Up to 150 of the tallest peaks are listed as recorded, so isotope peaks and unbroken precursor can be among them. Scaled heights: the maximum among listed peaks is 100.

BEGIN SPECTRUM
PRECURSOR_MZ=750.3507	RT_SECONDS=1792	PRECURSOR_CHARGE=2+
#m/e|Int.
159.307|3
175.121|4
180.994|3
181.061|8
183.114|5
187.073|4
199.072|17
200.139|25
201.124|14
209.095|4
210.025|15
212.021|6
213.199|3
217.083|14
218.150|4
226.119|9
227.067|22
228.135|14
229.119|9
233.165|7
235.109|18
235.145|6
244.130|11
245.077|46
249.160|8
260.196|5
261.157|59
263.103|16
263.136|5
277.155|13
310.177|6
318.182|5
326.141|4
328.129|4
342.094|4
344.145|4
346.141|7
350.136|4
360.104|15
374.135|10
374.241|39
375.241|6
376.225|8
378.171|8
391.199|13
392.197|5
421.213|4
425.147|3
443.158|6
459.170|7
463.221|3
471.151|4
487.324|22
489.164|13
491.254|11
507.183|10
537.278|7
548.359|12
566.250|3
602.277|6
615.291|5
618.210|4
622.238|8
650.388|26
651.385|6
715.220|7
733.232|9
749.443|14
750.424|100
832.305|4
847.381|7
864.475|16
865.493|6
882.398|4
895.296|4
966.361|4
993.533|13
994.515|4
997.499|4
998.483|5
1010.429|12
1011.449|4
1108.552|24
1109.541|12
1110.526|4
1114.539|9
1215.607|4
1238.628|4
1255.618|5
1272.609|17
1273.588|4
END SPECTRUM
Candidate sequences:
#1 EDFDEDVYIINK (confident)
Modified residues: none; Elemental formula: C67H98N14O25; Theoretical neutral mass: 1498.6828 Da; Error: +2.7 ppm; Explained intensity: 40%; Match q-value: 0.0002; Order not fixed by the main ion series: E1-D2, D6-V7, N11-K12
Assigned peaks:
217.083: a2
227.067: b2-H2O
244.130: y2-NH3
245.077: b2
261.157: y2
342.094: int DED-H2O
344.145: int EDV
360.104: int DED
374.135: b3-H2O
374.241: y3
375.241: y3 iso1
376.225: int VYI
459.170: int DEDV
487.324: y4
489.164: b4-H2O
491.254: int DVYI
618.210: b5-H2O
650.388: y5
733.232: b6-H2O
832.305: b7-H2O
864.475: y7
993.533: y8
1108.552: y9
1255.618: y10

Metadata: Sample details: organism: Plasmodium falciparum; strain: NF54; extract: streptavidin pull-down of biotinylated proteins; method: nanoLC-MS/MS Orbitrap Exploris 480 DDA positive mode. Protease: trypsin. Precursor fragmentation: HCD.